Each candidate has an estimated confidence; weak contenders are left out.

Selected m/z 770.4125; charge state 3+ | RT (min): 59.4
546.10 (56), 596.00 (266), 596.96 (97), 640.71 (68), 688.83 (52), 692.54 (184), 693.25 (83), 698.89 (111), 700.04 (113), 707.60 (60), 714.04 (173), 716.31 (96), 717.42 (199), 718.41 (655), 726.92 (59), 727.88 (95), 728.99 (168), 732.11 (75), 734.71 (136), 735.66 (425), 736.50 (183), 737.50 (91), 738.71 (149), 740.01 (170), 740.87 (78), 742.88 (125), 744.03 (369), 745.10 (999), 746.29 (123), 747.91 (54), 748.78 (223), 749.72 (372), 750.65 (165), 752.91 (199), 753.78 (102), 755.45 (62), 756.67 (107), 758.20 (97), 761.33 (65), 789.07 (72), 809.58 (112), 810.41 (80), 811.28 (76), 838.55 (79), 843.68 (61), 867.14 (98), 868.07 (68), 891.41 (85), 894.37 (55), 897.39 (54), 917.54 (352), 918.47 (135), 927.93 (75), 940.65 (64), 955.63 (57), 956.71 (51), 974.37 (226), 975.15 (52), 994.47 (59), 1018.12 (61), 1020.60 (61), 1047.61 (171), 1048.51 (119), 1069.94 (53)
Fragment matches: 917.54 [y_17++], 596.00 [y_11++], 974.37 [y_18++], 1047.61 [y_19++], 809.58 [y_15++], 867.14 [y_16++], 716.31 [y_13++]
Putative peptide: [+57.0215]-ASFITDGEQLPSPRPAPLLSR
ID confidence: 35%
Competing matches: something else, 65%
Observed mass: 2308.216 Da

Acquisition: Recorded for this sample: material: liver. Digestion: trypsin. Acquired with CID fragmentation. Fragment m/z values are accurate only to about 0.5.